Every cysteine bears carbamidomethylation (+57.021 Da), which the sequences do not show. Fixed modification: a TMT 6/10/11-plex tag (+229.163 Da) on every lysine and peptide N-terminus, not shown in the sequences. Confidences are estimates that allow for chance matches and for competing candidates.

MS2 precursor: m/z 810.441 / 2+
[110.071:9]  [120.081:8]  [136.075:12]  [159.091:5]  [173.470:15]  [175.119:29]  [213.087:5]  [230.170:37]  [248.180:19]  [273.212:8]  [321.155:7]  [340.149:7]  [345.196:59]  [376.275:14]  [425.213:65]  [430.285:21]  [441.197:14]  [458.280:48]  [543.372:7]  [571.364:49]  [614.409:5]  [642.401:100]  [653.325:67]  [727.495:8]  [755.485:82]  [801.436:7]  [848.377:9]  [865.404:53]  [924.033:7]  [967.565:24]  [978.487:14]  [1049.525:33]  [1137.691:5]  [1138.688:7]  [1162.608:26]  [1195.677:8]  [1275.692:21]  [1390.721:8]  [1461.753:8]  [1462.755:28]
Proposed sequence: DIIAIPDLDSYR (prob. 99%)
Chemical formula: C70[13C]4H119N16[15N]O23
Theoretical neutral mass: 1618.8769 Da
Intensity explained: 84%
Bond coverage: 8 of 11
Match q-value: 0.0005
Neutral mass: 1618.867 Da
Order not fixed by the main ion series: P6-D7, L8-D9, S10-Y11
Annotation: imm Y 136.075, y1 175.119, int(PD) 213.087, intact tag 230.170, y2-17 321.155, b1 345.196, y3 425.213, a2 430.285, int(PDLD) 441.197, b2 458.280, a3 543.372, b3 571.364, a4 614.409, b4 642.401, y5 653.325, a5 727.495, b5 755.485, precursor-18^2 801.436, y7-17 848.377, y7 865.404, b7 967.565, y8 978.487, y9 1049.525, y10 1162.608, b9 1195.677, y11 1275.692

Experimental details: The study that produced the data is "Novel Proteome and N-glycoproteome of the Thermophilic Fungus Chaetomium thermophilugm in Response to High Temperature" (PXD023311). The sample under study is from Thermochaetoides thermophila. The sample: strain: CGMCC 3.17990; material: mycelium; medium: CCM medium; time: 3 days growth; temperature: 30, 50 and 55 °C mixed in one TMT set; fraction: 16. Proteins were subjected to digestion with trypsin. The instrument was Q Exactive Plus, and the fragmentation method was HCD.